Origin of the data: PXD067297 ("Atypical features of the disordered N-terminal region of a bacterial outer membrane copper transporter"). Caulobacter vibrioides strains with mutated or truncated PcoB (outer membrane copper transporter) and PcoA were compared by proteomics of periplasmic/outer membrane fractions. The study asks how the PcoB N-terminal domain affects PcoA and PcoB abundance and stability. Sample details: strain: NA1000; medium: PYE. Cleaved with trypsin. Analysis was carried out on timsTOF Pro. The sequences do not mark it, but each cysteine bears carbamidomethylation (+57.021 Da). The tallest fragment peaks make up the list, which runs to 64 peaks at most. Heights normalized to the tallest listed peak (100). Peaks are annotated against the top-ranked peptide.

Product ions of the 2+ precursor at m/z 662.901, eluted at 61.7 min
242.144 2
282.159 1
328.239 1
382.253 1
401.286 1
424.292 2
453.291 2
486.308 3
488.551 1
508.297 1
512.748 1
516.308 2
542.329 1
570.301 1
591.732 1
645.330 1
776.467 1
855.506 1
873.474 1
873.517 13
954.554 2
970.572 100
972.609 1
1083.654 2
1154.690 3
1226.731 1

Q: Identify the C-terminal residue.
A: Residue: arginine (R).

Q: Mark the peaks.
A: y3 +LLR at 401.286 | y4 +D at 516.308 | y6 +LF at 776.467 | y7 +P at 873.517 | y8 +P at 970.572 | y9 +L at 1083.654 | y9²⁺ at 542.329 | y10 +A at 1154.690 | y7-H2O at 855.506

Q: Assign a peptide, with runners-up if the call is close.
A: VAALPPLFDLLR
Match confidence: secure, 99%

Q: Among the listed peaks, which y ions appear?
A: y3, y4, y6, y7, y8, y9 and y10.

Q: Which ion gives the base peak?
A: At m/z 970.572: y8, corresponding to the last 8 residues (PPLFDLLR), charge 1+.

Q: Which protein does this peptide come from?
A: ATP-dependent protease subunit (CCNA_02072, A0A0H3C846), residues 121 to 132.